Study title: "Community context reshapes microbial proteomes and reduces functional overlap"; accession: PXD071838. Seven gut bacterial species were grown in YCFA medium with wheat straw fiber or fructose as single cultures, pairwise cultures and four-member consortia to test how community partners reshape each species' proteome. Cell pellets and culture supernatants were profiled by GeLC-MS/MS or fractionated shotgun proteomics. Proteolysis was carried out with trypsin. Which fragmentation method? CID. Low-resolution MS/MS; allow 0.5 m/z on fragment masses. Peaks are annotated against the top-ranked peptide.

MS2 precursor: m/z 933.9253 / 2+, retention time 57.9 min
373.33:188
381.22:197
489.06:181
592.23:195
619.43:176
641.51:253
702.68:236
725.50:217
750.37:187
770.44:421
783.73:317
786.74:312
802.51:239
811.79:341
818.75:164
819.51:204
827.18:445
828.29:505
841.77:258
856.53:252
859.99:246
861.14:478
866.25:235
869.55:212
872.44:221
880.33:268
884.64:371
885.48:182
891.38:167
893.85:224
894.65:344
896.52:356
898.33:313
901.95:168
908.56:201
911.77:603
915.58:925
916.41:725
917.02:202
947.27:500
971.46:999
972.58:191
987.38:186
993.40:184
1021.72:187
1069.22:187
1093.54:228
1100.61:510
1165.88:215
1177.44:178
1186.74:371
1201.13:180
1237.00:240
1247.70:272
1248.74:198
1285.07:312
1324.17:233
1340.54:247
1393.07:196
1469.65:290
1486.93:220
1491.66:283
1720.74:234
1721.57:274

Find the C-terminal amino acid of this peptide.
Lysine (K).

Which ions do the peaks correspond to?
y8 at 971.46 | y9 at 1100.61 | y13++ at 828.29 | y6 at 770.44 | y7 or y14++ at 884.64 | b7 at 896.52 | b12-NH3 at 1469.65 | y12 at 1491.66 | b14 M+1 at 1721.57 | y10 at 1247.70 | y5 at 641.51 | b14 at 1720.74 | y10 M+1 at 1248.74 | y3 at 381.22 | y8 M+1 at 972.58

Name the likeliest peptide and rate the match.
1. VIYDEFESNEIM[Oxidation]YAK - secure